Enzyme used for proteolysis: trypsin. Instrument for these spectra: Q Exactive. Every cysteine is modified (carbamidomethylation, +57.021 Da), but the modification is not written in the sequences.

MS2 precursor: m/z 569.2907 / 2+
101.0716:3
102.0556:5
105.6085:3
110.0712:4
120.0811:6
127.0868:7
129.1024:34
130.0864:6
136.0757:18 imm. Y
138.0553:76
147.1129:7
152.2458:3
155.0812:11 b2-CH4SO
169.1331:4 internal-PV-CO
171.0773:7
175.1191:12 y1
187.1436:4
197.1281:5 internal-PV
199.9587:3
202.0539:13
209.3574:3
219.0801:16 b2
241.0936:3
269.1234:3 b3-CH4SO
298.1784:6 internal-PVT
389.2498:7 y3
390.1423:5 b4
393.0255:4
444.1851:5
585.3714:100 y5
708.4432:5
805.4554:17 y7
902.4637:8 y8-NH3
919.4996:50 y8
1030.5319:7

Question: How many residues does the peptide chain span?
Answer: Number of residues: 10.

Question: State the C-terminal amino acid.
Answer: Arginine, symbol R.

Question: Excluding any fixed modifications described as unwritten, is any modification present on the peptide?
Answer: Yes, as follows: oxidation on M2.

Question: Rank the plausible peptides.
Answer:
* AM(ox)NGYPVTIR (confidence 99%)

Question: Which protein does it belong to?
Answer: Pyruvate, phosphate dikinase (ppdK, S6A7V9, Treponema pedis), residues 626 to 635.